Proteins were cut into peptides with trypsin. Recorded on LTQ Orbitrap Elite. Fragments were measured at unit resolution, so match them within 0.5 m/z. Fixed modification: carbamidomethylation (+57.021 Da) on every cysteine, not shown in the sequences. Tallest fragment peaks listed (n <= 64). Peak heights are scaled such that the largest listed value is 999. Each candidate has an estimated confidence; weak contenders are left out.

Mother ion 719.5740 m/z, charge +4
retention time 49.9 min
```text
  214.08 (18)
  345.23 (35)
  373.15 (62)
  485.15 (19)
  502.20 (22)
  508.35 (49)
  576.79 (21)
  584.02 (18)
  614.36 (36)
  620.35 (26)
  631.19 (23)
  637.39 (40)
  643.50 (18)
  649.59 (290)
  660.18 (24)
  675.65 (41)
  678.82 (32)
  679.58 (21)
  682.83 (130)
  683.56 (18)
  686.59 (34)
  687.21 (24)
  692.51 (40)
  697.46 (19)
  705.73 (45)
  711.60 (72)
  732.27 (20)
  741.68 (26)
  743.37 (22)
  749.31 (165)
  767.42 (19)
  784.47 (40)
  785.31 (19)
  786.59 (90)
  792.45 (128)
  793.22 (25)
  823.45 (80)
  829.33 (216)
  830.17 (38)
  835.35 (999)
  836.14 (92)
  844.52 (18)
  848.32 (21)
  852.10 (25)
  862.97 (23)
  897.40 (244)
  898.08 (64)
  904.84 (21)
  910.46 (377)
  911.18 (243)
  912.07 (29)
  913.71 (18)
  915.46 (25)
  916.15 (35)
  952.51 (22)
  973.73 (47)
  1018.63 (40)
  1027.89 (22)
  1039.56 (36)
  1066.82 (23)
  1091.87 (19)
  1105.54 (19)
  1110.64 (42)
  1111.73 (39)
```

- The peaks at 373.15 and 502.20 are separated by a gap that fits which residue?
  Observed difference: 129.05. Matching residue: glutamate (E). Residue mass: 129.04.

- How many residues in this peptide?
  Residues: 22.

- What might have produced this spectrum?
  WWEEIGEPHHQQHAASEWEWFR (99%)

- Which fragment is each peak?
  508.35 y3
637.39 y4
823.45 y5
952.51 y6
1039.56 y7
1110.64 y8
973.73 y15++
649.59 y15+++
749.31 y18+++
792.45 y19+++
835.35 y20+++
897.40 y21+++
373.15 b2
502.20 b3
620.35 y4-NH3
829.33 y20-H2O+++
345.23 a2

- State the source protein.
  C2H2-type domain-containing protein (Tb03.5L5.460, Q580U5), residues 91 to 112.

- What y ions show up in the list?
  y3, y4, y5, y6, y7, y8, y15, y18, y19, y20 and y21.